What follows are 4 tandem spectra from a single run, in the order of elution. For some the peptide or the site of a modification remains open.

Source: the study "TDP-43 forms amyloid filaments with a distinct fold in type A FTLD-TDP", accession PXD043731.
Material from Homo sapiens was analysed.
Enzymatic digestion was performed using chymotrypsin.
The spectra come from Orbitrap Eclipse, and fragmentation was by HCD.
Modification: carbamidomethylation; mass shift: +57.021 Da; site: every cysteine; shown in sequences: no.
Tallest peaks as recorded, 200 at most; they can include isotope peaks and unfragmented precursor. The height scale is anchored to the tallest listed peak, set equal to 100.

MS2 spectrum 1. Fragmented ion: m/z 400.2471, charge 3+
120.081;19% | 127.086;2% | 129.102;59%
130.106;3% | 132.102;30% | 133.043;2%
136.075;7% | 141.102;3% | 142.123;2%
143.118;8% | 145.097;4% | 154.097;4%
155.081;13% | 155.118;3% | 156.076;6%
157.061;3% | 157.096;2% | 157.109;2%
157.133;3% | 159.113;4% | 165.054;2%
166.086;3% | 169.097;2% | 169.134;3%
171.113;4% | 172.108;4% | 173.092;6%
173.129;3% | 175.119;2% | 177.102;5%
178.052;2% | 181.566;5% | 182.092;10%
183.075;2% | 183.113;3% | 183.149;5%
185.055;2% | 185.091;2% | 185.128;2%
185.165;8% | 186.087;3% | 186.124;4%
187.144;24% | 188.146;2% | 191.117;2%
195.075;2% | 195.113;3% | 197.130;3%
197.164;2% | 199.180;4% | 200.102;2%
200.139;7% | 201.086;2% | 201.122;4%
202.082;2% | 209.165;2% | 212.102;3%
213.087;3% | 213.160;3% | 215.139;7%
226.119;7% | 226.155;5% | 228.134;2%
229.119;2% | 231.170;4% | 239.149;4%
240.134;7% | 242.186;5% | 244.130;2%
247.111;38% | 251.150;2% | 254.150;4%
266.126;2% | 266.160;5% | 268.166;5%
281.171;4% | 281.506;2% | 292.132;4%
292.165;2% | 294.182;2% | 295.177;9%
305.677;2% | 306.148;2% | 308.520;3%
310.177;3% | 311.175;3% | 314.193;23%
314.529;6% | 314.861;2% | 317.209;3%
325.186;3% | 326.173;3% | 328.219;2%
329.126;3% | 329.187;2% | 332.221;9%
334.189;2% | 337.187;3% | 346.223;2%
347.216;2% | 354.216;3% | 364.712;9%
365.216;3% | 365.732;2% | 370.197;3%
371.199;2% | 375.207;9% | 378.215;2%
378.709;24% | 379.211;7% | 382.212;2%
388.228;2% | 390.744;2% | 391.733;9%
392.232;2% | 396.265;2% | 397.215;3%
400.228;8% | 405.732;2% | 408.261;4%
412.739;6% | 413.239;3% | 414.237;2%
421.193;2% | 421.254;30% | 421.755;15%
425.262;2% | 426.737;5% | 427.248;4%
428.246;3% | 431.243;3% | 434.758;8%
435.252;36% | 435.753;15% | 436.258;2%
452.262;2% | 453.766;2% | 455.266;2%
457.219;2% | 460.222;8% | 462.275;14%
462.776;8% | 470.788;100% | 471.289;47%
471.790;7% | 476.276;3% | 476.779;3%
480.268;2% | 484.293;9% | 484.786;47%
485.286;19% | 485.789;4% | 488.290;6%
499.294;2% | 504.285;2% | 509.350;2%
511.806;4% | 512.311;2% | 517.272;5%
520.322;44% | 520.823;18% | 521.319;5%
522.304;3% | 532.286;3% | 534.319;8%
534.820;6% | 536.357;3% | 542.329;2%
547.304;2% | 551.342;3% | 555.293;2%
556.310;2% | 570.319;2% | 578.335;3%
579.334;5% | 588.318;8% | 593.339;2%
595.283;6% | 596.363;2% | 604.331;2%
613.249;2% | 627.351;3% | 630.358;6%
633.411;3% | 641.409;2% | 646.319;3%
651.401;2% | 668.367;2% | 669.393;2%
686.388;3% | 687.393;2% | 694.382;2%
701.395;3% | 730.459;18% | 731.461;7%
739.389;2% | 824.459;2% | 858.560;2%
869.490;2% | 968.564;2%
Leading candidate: RGKERELVVL, probability 0.95
Bond coverage: 4 of 9
Labelled peaks:
y1+ 132.102
y2-H2O+ 213.160
y2+ 231.170
b5-NH3++ 305.677
b6-NH3++ 370.197
b6++ 378.709
b6++ isotope 379.211
b7-NH3++ 426.737
b7++ 435.252
b7++ isotope 435.753
b7++ 2nd isotope 436.258
b8-NH3++ 476.276
b8-NH3++ isotope 476.779
b8++ 484.786
b8++ isotope 485.286
b8++ 2nd isotope 485.789
b9++ 534.319
b9++ isotope 534.820
b6-NH3+ 739.389
b7+ 869.490
b8+ 968.564

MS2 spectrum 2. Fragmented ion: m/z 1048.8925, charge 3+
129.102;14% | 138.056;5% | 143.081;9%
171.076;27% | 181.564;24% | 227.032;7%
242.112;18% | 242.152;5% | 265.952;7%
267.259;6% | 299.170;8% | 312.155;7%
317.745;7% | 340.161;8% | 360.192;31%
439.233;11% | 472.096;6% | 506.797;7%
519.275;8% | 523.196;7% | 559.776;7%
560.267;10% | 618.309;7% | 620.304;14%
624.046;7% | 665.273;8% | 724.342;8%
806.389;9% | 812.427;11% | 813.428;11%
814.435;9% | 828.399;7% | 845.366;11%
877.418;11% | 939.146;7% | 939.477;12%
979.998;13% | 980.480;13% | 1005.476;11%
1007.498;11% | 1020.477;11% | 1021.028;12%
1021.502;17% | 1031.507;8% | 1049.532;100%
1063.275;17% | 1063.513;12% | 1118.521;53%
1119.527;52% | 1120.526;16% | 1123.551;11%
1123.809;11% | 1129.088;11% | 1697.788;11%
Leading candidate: no confident match

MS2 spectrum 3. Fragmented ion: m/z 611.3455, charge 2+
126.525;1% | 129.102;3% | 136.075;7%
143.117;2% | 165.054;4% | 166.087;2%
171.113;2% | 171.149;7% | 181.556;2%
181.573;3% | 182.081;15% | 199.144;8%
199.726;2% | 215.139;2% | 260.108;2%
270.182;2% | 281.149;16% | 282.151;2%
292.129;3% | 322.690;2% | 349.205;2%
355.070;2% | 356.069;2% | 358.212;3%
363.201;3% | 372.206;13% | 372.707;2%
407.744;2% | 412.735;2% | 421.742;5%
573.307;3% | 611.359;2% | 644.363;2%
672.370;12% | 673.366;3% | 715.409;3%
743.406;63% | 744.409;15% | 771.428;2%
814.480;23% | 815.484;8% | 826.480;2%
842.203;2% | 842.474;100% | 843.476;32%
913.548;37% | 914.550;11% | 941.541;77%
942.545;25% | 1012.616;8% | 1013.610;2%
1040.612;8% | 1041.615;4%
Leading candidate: IRDSTVAVVVY, probability 0.95
Bond coverage: 6 of 10
Labelled peaks:
imm(Y) 136.075
int. VA-CO 143.117
int. VA 171.113
int. VV-CO 171.149
y1+ 182.081
int. VV 199.144
int. VAV 270.182
y2+ 281.149
y2+ isotope 282.151
b7-H2O++ 363.201
b7++ 372.206
b7++ isotope 372.707
b8-H2O++ 412.735
b8++ 421.742
b5+ 573.307
b6+ 672.370
a7+ 715.409
b7+ 743.406
b7+ isotope 744.409
a8+ 814.480
a8+ isotope 815.484
b8+ 842.474
b8+ isotope 843.476
a9+ 913.548
a9+ isotope 914.550
b9+ 941.541
b9+ isotope 942.545
a10+ 1012.616
a10+ isotope 1013.610
b10+ 1040.612
b10+ isotope 1041.615

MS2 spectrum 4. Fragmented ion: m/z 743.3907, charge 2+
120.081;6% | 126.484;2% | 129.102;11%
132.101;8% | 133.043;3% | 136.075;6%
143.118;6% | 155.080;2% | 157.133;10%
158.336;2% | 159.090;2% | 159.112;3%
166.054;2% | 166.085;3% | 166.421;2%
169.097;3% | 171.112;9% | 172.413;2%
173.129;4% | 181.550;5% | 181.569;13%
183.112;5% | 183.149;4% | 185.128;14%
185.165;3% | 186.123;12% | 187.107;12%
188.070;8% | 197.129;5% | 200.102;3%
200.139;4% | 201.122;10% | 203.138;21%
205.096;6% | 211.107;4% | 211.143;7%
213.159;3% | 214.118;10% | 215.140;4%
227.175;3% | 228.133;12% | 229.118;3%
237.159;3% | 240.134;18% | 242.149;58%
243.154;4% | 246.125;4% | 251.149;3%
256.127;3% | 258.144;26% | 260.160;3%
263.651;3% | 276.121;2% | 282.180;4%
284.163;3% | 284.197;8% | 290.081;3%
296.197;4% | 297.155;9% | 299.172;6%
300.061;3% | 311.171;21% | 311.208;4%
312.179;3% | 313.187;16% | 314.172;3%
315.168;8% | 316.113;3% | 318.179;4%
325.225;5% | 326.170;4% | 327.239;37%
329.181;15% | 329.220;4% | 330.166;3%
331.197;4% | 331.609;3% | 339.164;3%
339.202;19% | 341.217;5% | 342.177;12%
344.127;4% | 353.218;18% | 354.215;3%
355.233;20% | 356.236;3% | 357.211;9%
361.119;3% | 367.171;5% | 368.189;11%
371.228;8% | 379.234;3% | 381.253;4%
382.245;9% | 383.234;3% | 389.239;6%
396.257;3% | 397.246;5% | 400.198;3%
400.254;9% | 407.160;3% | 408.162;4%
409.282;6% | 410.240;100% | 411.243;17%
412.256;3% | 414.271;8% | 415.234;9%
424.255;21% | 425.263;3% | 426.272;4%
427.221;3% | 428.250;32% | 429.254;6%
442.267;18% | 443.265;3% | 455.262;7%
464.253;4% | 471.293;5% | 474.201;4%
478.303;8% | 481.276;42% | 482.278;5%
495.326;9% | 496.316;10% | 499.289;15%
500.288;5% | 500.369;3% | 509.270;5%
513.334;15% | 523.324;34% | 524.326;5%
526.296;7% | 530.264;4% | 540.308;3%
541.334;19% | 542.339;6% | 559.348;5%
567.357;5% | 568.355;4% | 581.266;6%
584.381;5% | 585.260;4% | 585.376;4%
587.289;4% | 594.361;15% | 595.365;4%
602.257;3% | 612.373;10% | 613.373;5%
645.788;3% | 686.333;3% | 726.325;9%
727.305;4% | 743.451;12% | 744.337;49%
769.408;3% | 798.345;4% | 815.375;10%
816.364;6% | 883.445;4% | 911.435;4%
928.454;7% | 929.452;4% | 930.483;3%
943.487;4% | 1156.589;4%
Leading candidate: NVQLACEIQVQAL, probability 0.90
Bond coverage: 10 of 12
Labelled peaks:
y1+ 132.101
imm(C(cam)) 133.043
y2-H2O+ 185.128
a2+ 186.123
y2+ 203.138
b2+ 214.118
y3-H2O+ 313.187
y3-NH3+ 314.172
y3+ 331.197
b3+ 342.177
y4-H2O+ 412.256
b4+ 455.262
b5-NH3+ 509.270
b5+ 526.296
b6+ 686.333
b7-NH3+ 798.345
b7+ 815.375
b8-NH3+ 911.435
b8+ 928.454
b8+ isotope 929.452